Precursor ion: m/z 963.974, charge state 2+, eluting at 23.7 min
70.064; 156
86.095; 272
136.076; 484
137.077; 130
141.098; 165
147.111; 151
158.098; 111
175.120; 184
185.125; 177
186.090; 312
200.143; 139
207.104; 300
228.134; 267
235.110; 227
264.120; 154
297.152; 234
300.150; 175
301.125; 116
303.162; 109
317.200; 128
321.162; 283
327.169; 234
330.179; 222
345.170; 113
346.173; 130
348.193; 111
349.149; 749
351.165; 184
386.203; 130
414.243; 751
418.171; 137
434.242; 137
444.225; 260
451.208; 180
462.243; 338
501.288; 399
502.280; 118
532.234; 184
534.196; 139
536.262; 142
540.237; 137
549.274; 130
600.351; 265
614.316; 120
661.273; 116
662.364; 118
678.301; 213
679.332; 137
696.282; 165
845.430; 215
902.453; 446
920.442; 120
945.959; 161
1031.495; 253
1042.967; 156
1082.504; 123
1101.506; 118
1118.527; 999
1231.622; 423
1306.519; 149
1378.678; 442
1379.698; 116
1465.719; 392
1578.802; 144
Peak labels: 175.120 is y1 +R, 317.200 is y3 +AA, 414.243 is y4 +P, 501.288 is y5 +S, 600.351 is y6 +V, 845.430 is y8 +NM, 902.453 is y9 +G, 1031.495 is y10 +E, 1118.527 is y11 +S, 1231.622 is y12 +L, 1378.678 is y13 +F, 1465.719 is y14 +S, 1578.802 is y15 +L, 235.110 is b2 +YA, 349.149 is b3 +N, 462.243 is b4 +L, 549.274 is b5 +S, 1082.504 is b10, 158.098 is y1-NH3, 1101.506 is y11-NH3, 444.225 is b4-H2O, 532.234 is b5-NH3, 679.332 is b6-NH3, 321.162 is a3, 434.242 is a4, 186.090 is internal AN, 200.143 is internal NL-CO, 228.134 is internal NL, 327.169 is internal SPAA, 330.179 is internal LSF-H2O, 348.193 is internal LSF, 386.203 is internal ANLS, 70.064 is immonium P, 86.095 is immonium L/I, 136.076 is immonium Y, 137.077 is immonium Y isotope, 1379.698 is y13 isotope
Sequence: YANLSFLSEGNMVSPAAR (firm, 99%)
Calculated monoisotopic mass: 1925.9305 Da
Backbone bonds with an ion: 14 of 17
Protein match: Isoaspartyl peptidase/L-asparaginase (LOC102655798, A0A7M7GVF9)
Measured neutral mass: 1925.933 Da

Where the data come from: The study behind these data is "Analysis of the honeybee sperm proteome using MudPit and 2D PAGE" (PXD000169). The biological material was derived from Apis mellifera. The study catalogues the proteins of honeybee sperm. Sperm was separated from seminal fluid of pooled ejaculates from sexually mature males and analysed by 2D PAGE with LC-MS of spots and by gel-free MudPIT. Experimental condition: material: sperm; time: adult male, 2-3 weeks after emergence; method: MudPIT, strong cation exchange then C18, Agilent QTOF. Digestion of the proteins employed trypsin.